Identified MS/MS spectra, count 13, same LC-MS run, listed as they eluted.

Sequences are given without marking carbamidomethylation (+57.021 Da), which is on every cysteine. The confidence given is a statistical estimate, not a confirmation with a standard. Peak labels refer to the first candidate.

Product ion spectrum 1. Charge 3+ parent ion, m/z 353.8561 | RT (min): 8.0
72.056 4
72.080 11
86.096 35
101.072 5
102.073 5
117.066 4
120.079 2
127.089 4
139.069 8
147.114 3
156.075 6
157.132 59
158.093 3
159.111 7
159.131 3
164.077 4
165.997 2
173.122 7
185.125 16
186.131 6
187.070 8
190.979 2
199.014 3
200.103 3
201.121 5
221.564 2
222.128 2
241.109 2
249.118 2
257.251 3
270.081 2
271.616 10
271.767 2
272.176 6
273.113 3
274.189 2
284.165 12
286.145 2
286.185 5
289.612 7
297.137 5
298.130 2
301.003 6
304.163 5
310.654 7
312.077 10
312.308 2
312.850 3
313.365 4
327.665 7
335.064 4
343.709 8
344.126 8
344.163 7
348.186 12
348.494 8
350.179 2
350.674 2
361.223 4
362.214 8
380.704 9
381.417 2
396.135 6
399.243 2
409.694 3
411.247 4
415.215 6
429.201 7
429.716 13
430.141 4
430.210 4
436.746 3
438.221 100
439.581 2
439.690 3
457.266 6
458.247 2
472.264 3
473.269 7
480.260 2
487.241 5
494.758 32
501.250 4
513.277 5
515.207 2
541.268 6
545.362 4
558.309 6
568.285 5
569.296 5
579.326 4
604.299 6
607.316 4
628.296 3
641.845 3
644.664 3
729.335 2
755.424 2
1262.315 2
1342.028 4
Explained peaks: 274.189 y2, 361.223 y3, 604.299 y5, 380.704 y6++, 438.221 y7++, 494.758 y8++, 185.125 b2, 350.179 b6++, 158.093 y1-NH3, 157.132 a2, 348.186 parent-NH3+++, 72.080 imm V, 86.096 imm L/I, 186.131 b2 M+1
Rank 1: ALDRNESVR (99%)
Mods: none
Molecular formula: C42H74N16O16
Error: -0.4 ppm

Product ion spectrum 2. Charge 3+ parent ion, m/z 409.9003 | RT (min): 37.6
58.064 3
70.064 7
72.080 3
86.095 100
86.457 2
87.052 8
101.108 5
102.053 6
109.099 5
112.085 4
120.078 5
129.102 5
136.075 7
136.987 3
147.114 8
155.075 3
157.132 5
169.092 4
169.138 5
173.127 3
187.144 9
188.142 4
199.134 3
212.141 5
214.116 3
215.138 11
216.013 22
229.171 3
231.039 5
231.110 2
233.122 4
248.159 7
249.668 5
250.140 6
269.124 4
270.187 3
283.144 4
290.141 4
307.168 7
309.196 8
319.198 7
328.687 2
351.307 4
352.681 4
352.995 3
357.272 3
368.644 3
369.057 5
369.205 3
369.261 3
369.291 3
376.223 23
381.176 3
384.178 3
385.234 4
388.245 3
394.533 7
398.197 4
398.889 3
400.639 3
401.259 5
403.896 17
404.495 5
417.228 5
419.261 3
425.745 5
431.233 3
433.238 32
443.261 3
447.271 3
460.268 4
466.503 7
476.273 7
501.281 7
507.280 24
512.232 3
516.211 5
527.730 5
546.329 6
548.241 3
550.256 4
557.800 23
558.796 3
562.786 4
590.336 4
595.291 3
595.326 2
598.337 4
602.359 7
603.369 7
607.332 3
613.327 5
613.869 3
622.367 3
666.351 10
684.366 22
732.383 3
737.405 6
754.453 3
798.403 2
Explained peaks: 501.281 y4, 737.405 y6, 369.205 y6++, 425.745 y7++, 507.280 y8++, 557.800 y9++, 215.138 b2, 417.228 y7-NH3++, 187.144 a2, 403.896 parent-H2O+++, 70.064 imm P, 72.080 imm V, 86.095 imm L/I, 112.085 imm R-NH3, 136.075 imm Y
Rank 1: LTYLHVTQPR (95%)
Mods: none
Molecular formula: C56H90N16O15
Error: +1.6 ppm
Likely also present: LRVEDALNATK/3 at m/z 410.57, with 147.114 y1, 248.159 y2, 319.198 y3, 369.261 b3, 433.238 y4, 613.327 b5, 684.366 b6, 732.383 y7

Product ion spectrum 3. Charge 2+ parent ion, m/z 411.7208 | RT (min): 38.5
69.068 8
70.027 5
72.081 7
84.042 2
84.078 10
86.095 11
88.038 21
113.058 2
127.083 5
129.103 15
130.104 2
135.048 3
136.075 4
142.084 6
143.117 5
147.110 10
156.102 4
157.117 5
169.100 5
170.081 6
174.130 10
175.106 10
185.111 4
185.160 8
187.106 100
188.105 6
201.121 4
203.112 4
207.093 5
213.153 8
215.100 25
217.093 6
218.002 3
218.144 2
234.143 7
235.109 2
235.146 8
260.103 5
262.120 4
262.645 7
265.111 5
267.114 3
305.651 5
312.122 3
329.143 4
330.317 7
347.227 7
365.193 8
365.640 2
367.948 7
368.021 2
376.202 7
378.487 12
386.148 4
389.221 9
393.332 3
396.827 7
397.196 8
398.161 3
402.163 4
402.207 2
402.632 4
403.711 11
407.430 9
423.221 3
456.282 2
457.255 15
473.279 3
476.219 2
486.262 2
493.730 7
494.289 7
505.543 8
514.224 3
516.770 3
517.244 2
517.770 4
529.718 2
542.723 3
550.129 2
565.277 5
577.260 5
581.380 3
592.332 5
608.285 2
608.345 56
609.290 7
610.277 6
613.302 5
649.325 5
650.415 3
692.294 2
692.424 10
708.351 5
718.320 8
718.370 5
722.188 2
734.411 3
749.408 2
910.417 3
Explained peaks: 147.110 y1, 234.143 y2, 347.227 y3, 494.289 y4, 608.345 y5, 215.100 b2, 329.143 b3, 476.219 b4, 312.122 b3-NH3, 88.038 a1, 187.106 a2, 72.081 imm V, 86.095 imm L/I
Rank 1: DVNFLSK (95%)
Mods: none
Molecular formula: C37H59N9O12
Error: -1.5 ppm

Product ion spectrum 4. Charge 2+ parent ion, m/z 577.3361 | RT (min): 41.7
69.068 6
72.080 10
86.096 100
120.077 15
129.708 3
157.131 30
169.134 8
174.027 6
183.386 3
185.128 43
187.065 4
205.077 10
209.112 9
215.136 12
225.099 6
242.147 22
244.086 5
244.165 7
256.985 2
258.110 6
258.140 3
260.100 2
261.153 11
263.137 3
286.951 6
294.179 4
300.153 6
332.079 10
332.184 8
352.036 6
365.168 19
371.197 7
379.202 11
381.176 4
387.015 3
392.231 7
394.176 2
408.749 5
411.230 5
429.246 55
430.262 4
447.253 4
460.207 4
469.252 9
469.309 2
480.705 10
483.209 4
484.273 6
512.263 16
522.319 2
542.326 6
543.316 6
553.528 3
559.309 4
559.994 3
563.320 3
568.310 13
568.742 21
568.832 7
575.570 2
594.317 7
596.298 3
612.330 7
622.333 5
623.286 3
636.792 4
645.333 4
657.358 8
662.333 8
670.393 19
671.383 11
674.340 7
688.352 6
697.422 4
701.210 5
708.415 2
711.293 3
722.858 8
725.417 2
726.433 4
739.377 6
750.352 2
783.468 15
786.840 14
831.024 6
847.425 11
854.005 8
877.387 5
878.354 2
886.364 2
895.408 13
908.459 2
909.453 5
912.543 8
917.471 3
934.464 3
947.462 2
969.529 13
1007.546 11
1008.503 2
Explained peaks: 261.153 y2, 429.246 y4, 542.326 y5, 670.393 y6, 783.468 y7, 392.231 y7++, 969.529 y9, 185.128 b2, 242.147 b3, 371.197 b4, 484.273 b5, 612.330 b6, 725.417 b7, 1007.546 b10, 411.230 y4-H2O, 594.317 b6-H2O, 157.131 a2, 697.422 a7, 300.153 GEI internal, 86.096 imm L/I
Rank 1: IAGEIQLPANK (99%)
Mods: none
Molecular formula: C51H88N14O16
Error: +6.4 ppm

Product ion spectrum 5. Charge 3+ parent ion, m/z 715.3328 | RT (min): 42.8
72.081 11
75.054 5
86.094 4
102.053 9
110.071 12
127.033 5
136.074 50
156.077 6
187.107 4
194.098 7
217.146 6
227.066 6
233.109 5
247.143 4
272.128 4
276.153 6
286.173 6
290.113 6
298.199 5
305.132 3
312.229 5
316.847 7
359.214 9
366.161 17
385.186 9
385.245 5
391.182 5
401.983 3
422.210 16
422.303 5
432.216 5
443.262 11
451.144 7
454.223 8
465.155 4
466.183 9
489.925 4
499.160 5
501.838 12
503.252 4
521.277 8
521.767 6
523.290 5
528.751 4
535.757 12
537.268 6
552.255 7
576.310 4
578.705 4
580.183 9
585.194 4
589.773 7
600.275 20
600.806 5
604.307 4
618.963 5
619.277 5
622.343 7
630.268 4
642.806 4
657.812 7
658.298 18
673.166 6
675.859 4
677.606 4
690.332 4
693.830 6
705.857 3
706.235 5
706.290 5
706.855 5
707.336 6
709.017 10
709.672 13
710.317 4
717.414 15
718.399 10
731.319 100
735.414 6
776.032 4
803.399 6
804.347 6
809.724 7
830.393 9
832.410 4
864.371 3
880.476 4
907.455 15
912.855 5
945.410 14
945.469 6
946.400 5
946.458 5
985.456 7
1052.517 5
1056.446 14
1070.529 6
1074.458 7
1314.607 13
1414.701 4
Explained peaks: 276.153 y2, 391.182 y3, 731.319 y6, 366.161 y6++, 830.393 y7, 945.410 y8, 1074.458 y9, 422.210 b4, 521.277 b5, 622.343 b6, 735.414 b7, 907.455 b9, 1070.529 b10, 535.757 b10++, 1314.607 b12, 657.812 b12++, 707.336 b13++, 1056.446 y9-H2O, 305.132 b3-H2O, 717.414 b7-H2O, 718.399 b7-NH3, 1052.517 b10-H2O, 72.081 imm V, 86.094 imm L/I, 110.071 imm H, 136.074 imm Y
Rank 1: NAHVVTIDGYEDVPENDEK (99%)
Mods: none
Molecular formula: C91H138N24O36
Error: +2.8 ppm

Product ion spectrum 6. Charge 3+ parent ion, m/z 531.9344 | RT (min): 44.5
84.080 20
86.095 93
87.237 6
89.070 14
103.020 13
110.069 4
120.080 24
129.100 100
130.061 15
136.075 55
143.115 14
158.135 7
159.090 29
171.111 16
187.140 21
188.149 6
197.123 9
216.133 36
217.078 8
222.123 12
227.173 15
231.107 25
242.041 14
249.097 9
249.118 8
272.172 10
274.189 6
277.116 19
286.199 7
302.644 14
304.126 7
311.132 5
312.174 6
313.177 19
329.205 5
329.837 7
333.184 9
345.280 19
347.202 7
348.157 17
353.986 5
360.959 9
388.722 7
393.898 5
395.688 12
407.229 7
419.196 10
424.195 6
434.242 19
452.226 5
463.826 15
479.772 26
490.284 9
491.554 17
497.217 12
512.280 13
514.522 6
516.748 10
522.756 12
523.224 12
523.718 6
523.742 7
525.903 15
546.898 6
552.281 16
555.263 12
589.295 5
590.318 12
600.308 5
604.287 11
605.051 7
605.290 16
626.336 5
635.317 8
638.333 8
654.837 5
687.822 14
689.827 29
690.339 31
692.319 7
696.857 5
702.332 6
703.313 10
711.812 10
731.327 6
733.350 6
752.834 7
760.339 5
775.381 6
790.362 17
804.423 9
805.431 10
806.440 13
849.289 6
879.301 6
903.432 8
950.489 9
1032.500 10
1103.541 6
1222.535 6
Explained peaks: 312.174 y2, 604.287 y4, 302.644 y4++, 790.362 y5, 395.688 y5++, 903.432 y6, 452.226 y6++, 689.827 y11++, 216.133 b2, 804.423 b8, 424.195 y3-NH3, 348.157 FEA internal, 84.080 imm K-NH3, 86.095 imm L/I, 110.069 imm H, 120.080 imm F, 136.075 imm Y, 159.090 imm W
Rank 1: SKFEAAGIWYEHR (90%)
Mods: none
Molecular formula: C74H104N20O20
Error: +4.9 ppm

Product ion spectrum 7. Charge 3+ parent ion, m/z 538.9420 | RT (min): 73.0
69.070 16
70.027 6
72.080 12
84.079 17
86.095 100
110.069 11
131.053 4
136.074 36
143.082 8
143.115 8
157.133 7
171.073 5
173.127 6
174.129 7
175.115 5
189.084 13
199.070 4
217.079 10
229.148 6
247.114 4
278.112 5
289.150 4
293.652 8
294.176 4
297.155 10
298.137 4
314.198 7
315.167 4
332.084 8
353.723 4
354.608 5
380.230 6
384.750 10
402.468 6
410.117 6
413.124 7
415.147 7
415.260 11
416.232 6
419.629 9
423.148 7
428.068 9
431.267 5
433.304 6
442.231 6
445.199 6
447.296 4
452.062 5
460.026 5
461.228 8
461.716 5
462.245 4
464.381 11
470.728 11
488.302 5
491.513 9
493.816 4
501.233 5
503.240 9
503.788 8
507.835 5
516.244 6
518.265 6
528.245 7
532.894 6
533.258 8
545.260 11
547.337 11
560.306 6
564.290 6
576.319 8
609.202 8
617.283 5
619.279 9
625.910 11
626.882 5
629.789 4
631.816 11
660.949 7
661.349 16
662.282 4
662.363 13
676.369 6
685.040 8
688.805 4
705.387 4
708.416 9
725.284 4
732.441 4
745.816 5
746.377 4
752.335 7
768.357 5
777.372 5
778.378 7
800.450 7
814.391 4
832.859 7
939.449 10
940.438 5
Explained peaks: 461.228 y4, 560.306 y5, 661.349 y6, 939.449 y8, 189.084 b2, 676.369 b7, 315.167 y3-NH3, 461.716 y8-NH3++, 533.258 parent-NH3+++, 431.267 FGLI internal, 72.080 imm V, 86.095 imm L/I, 136.074 imm Y
Rank 1: STGFGLIYDTVENAK (90%)
Mods: none
Molecular formula: C72H111N17O25
Error: +6.5 ppm

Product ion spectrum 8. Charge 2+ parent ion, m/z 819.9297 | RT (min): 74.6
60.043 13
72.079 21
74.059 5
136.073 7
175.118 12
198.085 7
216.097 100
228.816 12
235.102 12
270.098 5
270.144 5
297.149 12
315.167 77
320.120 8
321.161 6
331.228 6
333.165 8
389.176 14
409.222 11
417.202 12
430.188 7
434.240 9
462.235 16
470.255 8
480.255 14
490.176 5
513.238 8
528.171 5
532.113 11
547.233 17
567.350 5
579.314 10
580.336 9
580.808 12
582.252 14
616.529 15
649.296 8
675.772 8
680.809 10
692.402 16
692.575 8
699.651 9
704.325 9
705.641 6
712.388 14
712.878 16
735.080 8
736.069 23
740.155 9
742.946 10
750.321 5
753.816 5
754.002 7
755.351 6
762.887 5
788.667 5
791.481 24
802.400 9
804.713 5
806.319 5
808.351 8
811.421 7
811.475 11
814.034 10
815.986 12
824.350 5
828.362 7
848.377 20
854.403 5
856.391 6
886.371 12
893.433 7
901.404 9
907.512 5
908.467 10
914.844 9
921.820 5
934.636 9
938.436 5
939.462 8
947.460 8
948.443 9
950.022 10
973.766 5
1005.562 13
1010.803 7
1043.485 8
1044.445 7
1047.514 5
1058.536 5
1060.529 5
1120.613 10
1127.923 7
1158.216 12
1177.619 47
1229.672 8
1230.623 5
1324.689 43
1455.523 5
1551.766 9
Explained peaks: 175.118 y1, 409.222 y3, 480.255 y4, 579.314 y5, 692.402 y6, 791.481 y7, 1005.562 y9, 1120.613 y10, 1177.619 y11, 1324.689 y12, 712.388 y13++, 216.097 b2, 315.167 b3, 462.235 b4, 848.377 b8, 947.460 b9, 1060.529 b10, 1230.623 b12, 321.161 y2-NH3, 580.808 y11-NH3++, 198.085 b2-H2O, 1043.485 b10-NH3, 434.240 a4, 811.421 parent-NH3++, 72.079 imm V, 74.059 imm T, 136.073 imm Y
Rank 1: TNVFGDDVVIVAAYR (99%)
Mods: none
Molecular formula: C74H115N19O23
Error: +2.2 ppm

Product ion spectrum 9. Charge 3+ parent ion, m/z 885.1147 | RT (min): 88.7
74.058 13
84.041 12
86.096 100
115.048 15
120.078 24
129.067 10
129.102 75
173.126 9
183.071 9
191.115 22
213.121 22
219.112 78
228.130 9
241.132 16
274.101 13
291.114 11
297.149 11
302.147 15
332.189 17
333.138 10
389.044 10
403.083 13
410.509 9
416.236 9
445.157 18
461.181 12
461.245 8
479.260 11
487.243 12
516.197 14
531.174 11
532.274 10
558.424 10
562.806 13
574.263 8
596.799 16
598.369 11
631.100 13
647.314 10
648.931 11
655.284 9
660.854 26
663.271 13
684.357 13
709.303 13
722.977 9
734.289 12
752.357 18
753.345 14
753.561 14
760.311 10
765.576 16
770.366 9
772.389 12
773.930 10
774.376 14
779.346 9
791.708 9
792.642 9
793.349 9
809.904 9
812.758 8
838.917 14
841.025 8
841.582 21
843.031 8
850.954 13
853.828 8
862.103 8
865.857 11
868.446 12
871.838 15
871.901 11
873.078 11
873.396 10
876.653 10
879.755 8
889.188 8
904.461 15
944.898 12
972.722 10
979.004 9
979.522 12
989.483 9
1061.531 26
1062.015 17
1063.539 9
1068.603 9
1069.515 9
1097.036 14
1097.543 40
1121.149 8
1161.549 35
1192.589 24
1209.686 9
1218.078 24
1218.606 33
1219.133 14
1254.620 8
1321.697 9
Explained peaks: 752.357 y7, 1192.589 y11, 596.799 y11++, 660.854 y12++, 773.930 y14++, 1061.531 y19++, 1097.036 y20++, 1161.549 y21++, 219.112 b2, 461.245 b4, 532.274 b5, 647.314 b6, 129.102 y1-H2O, 191.115 a2, 445.157 EADE internal, 86.096 imm L/I, 120.078 imm F
Rank 1: AFIEADEAEMLLKPLTEPGNSYSK (90%)
Mods: none
Molecular formula: C118H185N27O40S
Error: +8.7 ppm

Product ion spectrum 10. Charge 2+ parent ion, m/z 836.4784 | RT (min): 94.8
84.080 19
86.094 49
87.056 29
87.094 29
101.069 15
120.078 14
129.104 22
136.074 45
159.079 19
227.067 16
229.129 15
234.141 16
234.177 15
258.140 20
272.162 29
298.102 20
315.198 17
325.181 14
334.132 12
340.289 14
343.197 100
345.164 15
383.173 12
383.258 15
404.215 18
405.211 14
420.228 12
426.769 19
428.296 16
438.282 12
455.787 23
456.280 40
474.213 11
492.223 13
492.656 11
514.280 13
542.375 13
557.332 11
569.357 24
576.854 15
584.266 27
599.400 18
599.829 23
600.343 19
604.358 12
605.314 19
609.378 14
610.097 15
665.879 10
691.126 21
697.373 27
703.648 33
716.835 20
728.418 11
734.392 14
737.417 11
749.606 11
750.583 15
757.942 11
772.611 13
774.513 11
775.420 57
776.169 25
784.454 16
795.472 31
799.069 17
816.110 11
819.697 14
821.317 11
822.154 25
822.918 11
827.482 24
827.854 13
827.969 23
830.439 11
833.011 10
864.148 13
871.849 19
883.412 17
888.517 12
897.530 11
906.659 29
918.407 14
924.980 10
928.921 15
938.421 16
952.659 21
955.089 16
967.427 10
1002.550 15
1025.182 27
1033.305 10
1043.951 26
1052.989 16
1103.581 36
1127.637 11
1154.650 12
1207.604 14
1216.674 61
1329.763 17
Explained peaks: 234.141 y2, 492.223 y4, 605.314 y5, 775.420 y7, 888.517 y8, 1002.550 y9, 1103.581 y10, 1216.674 y11, 1329.763 y12, 159.079 b2, 272.162 b3, 343.197 b4, 456.280 b5, 569.357 b6, 784.454 b8, 897.530 b9, 129.104 y1-H2O, 474.213 y4-H2O, 599.829 y11-H2O++, 325.181 b4-H2O, 827.482 parent-H2O++, 827.969 parent-NH3++, 84.080 imm K-NH3, 86.094 imm L/I, 87.056 imm N
Rank 1: SALAILTNLGLIEESK (99%)
Mods: none
Molecular formula: C74H130N18O25
Error: -1.9 ppm

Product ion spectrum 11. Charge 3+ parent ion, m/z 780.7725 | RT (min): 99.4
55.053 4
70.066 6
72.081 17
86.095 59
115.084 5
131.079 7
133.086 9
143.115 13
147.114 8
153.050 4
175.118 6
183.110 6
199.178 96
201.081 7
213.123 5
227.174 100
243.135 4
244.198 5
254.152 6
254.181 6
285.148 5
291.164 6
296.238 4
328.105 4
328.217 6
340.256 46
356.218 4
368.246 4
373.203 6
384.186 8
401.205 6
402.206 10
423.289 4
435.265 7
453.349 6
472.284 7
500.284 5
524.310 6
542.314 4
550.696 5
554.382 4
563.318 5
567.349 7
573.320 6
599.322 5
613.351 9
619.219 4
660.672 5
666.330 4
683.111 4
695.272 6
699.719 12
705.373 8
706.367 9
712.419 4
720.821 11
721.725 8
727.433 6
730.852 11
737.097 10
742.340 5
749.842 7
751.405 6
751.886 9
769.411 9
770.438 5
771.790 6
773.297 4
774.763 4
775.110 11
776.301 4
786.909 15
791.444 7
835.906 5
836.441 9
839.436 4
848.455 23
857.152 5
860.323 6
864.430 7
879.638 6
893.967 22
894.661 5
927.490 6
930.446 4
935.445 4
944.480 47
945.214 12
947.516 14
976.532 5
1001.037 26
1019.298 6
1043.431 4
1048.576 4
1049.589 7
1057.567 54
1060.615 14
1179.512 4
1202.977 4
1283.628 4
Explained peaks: 147.114 y1, 666.330 y12++, 751.405 y14++, 786.909 y15++, 836.441 y16++, 893.967 y17++, 944.480 y18++, 1001.037 y19++, 1057.567 y20++, 227.174 b2, 340.256 b3, 453.349 b4, 554.382 b5, 401.205 y8-NH3++, 1048.576 y20-H2O++, 199.178 a2, 774.763 parent-H2O+++, 775.110 parent-NH3+++, 243.135 LE internal, 356.218 ILE internal, 72.081 imm V, 86.095 imm L/I
Rank 1: LILLTDVAGILEDREDAGSLVK (90%)
Mods: none
Molecular formula: C103H178N26O35
Error: +0.4 ppm

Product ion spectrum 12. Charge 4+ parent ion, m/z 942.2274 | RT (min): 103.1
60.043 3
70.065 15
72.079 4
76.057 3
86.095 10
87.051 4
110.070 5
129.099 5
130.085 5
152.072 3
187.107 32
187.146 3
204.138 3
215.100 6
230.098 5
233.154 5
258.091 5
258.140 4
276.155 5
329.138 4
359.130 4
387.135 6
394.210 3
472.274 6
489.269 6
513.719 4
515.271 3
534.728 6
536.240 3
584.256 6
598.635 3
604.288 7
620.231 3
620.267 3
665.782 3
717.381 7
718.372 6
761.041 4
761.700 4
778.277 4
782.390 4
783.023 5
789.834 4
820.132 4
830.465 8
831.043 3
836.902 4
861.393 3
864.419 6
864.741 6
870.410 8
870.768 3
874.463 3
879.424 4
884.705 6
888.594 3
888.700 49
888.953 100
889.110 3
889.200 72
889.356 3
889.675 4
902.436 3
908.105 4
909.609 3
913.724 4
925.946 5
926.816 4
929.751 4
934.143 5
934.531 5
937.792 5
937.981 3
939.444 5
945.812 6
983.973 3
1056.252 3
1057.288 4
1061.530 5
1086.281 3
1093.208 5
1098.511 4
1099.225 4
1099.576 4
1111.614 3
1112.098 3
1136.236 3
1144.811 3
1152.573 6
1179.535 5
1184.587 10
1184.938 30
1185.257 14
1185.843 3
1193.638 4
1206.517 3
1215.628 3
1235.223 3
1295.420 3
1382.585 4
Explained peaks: 276.155 y2, 489.269 y4, 604.288 y5, 717.381 y6, 830.465 y7, 472.274 y8++, 874.463 y15++, 1111.614 y19++, 1184.587 y30+++, 888.700 y30++++, 215.100 b2, 908.105 b23+++, 1093.208 b28+++, 130.085 y1-NH3, 258.140 y2-H2O, 187.107 a2, 937.981 parent-NH3++++, 387.135 PCE internal, 60.043 imm S, 70.065 imm P, 72.079 imm V, 86.095 imm L/I, 110.070 imm H, 888.953 y30++++ M+1, 889.200 y30++++ M+2
Rank 1: DVPCETDQLSHVYTFILRPDATYTILIDNVEK (90%)
Mods: only the fixed ones
Molecular formula: C168H261N41O55S
Error: +5.2 ppm

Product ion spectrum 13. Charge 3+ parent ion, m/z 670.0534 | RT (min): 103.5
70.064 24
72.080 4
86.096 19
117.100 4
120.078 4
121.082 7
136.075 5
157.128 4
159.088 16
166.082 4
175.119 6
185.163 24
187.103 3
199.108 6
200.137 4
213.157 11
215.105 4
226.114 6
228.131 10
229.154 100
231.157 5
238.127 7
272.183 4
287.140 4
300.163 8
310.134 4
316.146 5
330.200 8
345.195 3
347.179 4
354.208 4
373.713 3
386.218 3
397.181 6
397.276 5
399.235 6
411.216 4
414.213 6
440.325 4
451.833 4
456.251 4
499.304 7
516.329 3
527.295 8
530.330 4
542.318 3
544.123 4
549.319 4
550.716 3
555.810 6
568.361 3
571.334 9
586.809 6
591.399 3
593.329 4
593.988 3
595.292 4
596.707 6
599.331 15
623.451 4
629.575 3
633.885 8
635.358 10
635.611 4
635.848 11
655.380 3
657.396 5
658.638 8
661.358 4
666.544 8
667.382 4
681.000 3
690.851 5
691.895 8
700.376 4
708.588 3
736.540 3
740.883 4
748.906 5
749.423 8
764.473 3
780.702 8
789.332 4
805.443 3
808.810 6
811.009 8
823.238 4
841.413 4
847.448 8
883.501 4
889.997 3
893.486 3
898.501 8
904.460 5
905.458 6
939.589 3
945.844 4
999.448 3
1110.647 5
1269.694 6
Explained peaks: 175.119 y1, 530.330 y4, 667.382 y5, 1269.694 y11, 635.358 y11++, 691.895 y12++, 748.906 y13++, 805.443 y14++, 898.501 y15++, 599.331 y15+++, 213.157 b2, 399.235 b3, 287.140 y2-NH3, 889.997 y15-NH3++, 185.163 a2, 414.213 WLN internal, 527.295 IWLN internal, 70.064 imm P, 72.080 imm V, 86.096 imm L/I, 120.078 imm F
Rank 1: VIWLNLPSAFSLHLIER (99%)
Mods: none
Molecular formula: C96H150N24O23
Error: +3.9 ppm

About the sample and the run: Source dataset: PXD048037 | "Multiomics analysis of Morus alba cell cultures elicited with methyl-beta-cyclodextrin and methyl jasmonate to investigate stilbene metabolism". Species: Morus alba. Sample conditions: material: suspension culture cells; extract: total protein, phenol extraction, tryptic digest; time: 24 h. enzyme=trypsin. Fragment spectra were generated by CID and measured on 6550 iFunnel Q-TOF LC/MS.